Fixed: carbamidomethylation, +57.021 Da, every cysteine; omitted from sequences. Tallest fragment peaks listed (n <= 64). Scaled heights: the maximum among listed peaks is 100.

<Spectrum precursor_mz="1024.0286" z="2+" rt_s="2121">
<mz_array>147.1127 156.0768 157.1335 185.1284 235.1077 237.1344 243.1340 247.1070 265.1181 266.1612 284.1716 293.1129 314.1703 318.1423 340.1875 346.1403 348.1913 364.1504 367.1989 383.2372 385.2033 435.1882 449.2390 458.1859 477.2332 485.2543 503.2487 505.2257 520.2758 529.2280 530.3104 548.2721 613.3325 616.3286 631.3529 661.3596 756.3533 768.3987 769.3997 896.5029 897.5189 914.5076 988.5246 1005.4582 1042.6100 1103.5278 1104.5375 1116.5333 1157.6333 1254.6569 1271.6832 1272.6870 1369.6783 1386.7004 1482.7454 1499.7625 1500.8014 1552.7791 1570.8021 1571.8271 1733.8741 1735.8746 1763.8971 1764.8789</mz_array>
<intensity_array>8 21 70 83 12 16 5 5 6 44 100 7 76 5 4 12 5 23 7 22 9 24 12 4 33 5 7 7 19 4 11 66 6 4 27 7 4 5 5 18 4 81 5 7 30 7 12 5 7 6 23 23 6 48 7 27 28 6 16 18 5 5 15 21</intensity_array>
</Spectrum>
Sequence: AIEYAIDNDKPSVTFVHK
Probability: 99%
PTMs: none
Elemental formula: C93H143N23O29
Calculated monoisotopic mass: 2046.0422 Da
Share of listed intensity explained: 82%
From protein: Isocitrate dehydrogenase [NADP] (icd, P56063)
Species: Helicobacter pylori
Residues whose order the peaks leave open: P11-V13
Peak assignments:
147.11 y1
157.13 a2
185.13 b2
235.11 internal YA
237.13 internal VH
243.13 internal IE
265.12 internal EY-CO
266.16 y2-H2O
284.17 y2
293.11 internal EY
314.17 b3
346.14 internal EYA-H2O
348.19 internal YAI
364.15 internal EYA
383.24 y3
449.24 a4
458.19 internal IDND
477.23 b4
485.25 internal TFVH
520.28 a5
530.31 y4
548.27 b5
631.35 y5
661.36 b6
896.50 y8-H2O
914.51 y8
988.52 y17^2+
1005.46 b9
1042.61 y9
1116.53 b10-NH3
1157.63 y10
1254.66 y11-NH3
1271.68 y11
1272.69 y11 isotope
1369.68 y12-NH3
1386.70 y12
1482.75 y13-NH3
1499.76 y13
1570.80 y14
1733.87 y15
1763.90 b16

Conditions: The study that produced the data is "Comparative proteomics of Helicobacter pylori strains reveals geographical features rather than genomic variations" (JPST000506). Experimental condition: organism: Helicobacter pylori. The digest was prepared with trypsin.